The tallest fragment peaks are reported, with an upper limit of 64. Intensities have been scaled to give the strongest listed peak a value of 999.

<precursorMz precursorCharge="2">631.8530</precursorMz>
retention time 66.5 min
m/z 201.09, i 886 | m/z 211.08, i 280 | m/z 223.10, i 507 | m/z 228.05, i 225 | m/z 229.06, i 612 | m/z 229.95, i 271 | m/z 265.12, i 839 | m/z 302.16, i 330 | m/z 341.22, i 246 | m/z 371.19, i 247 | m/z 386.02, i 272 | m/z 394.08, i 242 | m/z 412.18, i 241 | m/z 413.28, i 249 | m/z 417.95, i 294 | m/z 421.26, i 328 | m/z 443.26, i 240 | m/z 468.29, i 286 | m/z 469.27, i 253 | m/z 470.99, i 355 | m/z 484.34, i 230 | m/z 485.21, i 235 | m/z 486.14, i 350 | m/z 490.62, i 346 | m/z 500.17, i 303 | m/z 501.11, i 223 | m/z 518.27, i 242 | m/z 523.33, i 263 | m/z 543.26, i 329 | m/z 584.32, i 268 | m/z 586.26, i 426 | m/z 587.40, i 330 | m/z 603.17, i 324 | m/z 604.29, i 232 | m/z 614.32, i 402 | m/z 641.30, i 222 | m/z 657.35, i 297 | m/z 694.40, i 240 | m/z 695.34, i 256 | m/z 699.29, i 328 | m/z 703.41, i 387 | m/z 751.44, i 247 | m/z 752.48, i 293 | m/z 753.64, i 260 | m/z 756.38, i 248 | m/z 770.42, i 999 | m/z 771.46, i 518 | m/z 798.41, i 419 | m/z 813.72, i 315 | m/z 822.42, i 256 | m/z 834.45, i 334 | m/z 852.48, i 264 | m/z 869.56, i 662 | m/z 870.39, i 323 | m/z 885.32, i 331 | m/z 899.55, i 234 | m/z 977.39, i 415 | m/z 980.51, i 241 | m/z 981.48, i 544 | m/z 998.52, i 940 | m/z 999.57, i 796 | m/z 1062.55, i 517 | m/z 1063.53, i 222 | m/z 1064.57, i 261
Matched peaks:
b2	201.09
y2	265.12
y3	394.08
b5	543.26
b6	657.35
b7-H2O	752.48
b7	770.42
b7 iso1	771.46
b8-NH3	852.48
b8	869.56
b8 iso1	870.39
b9-H2O	980.51
b9	998.52
y9	1062.55
y9 iso1	1063.53
Leading candidate: LSVDKNLVEVF [99%]
Chemical formula: C58H95N13O18 | Calculated monoisotopic mass: 1261.6918 Da | Intensity explained: 33% | Bonds covered: 6 of 10 | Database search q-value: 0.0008 | Cleavage: one end was not made by the enzyme | Residues whose order the peaks leave open: L1-S2, V3-K5, V10-F11

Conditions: Organism(s): Arabidopsis thaliana. Sample details: genotype: DCS5 overexpression (YFP tag); treatment: immunoprecipitation bait DCS5 (YFP tag). Digested with trypsin. Acquisition details: instrument Orbitrap Fusion, fragmentation HCD. Expect fragment mass errors of up to 0.5 m/z.